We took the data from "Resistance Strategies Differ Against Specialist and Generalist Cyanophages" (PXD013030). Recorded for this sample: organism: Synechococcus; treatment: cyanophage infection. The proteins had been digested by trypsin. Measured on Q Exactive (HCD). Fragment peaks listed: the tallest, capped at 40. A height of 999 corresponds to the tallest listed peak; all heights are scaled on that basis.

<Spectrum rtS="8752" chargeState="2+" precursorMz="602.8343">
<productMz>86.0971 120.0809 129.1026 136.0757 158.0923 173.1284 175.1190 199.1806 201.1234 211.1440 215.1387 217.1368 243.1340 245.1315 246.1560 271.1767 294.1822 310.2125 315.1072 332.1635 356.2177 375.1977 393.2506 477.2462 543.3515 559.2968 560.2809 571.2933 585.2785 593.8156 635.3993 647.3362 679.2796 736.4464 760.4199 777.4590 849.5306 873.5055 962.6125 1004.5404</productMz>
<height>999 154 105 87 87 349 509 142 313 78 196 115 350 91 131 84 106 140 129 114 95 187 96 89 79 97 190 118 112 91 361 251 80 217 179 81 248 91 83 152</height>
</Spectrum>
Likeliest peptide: TVMLLGSGELGK, 0.90
Modifications: none | Molecular formula: C52H93N13O17S | Calculated monoisotopic mass: 1203.6533 Da | Precursor mass error: +0.6 ppm | Intensity explained: 36% | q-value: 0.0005 | Order not shown by the fragments: T1-V2, G6-K12
Assignments:
86.0971	imm L/I
129.1026	y1-H2O
173.1284	a2
201.1234	b2
332.1635	b3
647.3362	y7
760.4199	y8
873.5055	y9
1004.5404	y10